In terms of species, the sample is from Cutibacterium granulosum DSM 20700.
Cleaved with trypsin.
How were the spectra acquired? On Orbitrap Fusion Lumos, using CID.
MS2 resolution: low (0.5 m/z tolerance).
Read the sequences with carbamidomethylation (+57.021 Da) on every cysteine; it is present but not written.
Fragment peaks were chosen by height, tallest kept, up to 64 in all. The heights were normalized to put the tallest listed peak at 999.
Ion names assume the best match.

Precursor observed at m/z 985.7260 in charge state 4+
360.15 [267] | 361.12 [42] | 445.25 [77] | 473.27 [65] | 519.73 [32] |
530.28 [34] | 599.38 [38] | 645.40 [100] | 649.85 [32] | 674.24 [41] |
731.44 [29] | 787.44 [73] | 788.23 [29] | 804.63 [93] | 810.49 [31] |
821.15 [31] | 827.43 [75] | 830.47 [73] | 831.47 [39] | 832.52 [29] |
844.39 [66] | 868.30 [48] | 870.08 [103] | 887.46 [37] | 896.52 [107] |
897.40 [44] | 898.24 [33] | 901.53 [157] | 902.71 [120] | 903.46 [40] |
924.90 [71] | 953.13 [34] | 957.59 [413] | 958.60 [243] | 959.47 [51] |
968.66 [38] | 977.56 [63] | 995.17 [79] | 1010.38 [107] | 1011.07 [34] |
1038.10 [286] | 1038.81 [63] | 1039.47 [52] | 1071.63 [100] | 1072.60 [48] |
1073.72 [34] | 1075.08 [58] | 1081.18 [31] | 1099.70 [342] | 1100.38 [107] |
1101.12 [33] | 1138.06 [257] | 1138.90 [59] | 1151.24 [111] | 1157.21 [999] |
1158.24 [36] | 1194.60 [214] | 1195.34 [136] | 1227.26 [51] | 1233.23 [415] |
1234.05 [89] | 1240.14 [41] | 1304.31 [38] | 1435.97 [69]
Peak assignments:
mz,ion
787.44,y(9)
844.39,y(10) +G
901.53,y(11) +G
649.85,y(14)++ +FLH
804.63,y(17)++ +PVI
1010.38,y(21)++
1304.31,y(26)++
870.08,y(26)+++
957.59,y(28)+++ +YV
1099.70,y(32)+++
1194.60,y(35)+++ +LGD
360.15,b(3) +MLD
473.27,b(4) +L
530.28,b(5) +G
645.40,b(6) +D
830.47,b(8) +GQ
1071.63,b(10) +QI
827.43,y(10)-NH3
361.12,b(3) 13C
831.47,b(8) 13C
1072.60,b(10) 13C
Best match: MLDLGDGQQIYVEQCGNPEGKPVIFLHGGPGGGGGTER
Assignment confidence: almost certain, 99%
Lower-ranked matches: none close
Modifications: only the fixed ones
Elemental formula: C169H263N49O56S2
Precursor error: +1.8 ppm
Matched intensity: 37%
Bond coverage: 13 of 37
Observed mass: 3938.875 Da
Residues whose order the peaks leave open: M1-D3, G7-Q8, Q9-I10, Y11-V12, E13-N17, P18-K21, P22-I24, F25-H27, P30-R38